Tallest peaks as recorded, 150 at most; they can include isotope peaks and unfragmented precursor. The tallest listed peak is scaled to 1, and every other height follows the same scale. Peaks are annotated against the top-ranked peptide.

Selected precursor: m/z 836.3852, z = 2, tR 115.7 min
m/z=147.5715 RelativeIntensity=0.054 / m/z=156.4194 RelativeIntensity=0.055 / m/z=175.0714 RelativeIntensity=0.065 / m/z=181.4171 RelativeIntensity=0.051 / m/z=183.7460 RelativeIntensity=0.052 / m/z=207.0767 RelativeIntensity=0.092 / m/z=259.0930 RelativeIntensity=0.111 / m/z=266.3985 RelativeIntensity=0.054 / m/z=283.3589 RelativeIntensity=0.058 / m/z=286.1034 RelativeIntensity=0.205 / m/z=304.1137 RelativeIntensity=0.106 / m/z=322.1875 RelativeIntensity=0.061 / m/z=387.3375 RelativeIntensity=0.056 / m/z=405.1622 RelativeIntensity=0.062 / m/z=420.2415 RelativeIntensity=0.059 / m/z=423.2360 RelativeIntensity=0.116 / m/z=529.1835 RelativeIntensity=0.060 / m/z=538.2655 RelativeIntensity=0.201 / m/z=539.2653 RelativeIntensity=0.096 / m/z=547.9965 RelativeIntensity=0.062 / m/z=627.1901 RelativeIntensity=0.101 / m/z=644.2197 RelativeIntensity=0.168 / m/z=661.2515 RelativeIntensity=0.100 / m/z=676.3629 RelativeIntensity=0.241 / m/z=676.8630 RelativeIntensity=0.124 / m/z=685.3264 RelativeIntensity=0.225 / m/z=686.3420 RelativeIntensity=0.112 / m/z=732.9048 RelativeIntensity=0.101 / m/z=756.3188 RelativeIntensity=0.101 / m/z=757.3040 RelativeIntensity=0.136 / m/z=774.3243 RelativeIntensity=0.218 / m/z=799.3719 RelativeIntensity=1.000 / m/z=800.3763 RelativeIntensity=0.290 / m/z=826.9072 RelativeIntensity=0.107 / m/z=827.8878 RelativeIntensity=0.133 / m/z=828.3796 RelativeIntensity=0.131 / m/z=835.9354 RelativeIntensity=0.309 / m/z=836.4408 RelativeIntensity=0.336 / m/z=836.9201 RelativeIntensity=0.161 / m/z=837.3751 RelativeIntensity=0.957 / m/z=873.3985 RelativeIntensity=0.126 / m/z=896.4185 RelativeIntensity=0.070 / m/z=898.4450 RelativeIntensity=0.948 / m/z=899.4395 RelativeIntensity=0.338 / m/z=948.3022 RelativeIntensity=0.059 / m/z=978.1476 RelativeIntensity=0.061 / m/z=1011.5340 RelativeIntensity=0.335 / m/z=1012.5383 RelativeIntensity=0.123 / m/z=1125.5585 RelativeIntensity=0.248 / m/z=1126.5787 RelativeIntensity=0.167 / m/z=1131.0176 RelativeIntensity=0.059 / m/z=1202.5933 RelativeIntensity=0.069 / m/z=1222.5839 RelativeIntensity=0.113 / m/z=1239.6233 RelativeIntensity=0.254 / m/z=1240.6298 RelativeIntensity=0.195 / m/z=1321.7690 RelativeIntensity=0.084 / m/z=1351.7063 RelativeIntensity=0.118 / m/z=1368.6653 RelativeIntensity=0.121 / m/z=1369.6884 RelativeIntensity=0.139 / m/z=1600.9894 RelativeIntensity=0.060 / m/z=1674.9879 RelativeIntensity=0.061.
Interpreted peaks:
m/z 175.0714: b(2)
m/z 259.0930: internal-EE
m/z 286.1034: b(3)-H2O
m/z 304.1137: b(3)
m/z 322.1875: y(2)
m/z 423.2360: y(3)
m/z 529.1835: b(5)-H2O
m/z 538.2655: y(4)
m/z 539.2653: y(4) 13C
m/z 644.2197: b(6)-NH3
m/z 661.2515: b(6)
m/z 685.3264: y(5)
m/z 756.3188: b(7)-H2O
m/z 757.3040: b(7)-NH3
m/z 774.3243: b(7)
m/z 799.3719: y(6)
m/z 800.3763: y(6) 13C
m/z 827.8878: precursor-NH3²⁺
m/z 873.3985: b(8)
m/z 898.4450: y(7)
m/z 1011.5340: y(8)
m/z 1012.5383: y(8) 13C
m/z 1125.5585: y(9)
m/z 1222.5839: y(10)-NH3
m/z 1239.6233: y(10)
m/z 1240.6298: y(10) 13C
m/z 1368.6653: y(11)
Suggested sequence: SSEENNLVNFDTFR
ID confidence: confident
Next best: nothing close
Monoisotopic mass: 1670.7536 Da | Error: +1.3 ppm | Bond coverage: 11 of 13 | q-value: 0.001 | Species: Saccharomyces cerevisiae | Measured neutral mass: 1670.756 Da | Peptide ends: one end was not made by the enzyme | Order not fixed by the main ion series: F13-R14

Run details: Species sampled: Saccharomyces cerevisiae. Recorded for this sample: material: mitochondria (mitoplasts); genotype: wild type; extract: anti-succinyllysine enrichment. Peptides were generated by digestion with trypsin. Measured on LTQ Orbitrap Elite (HCD).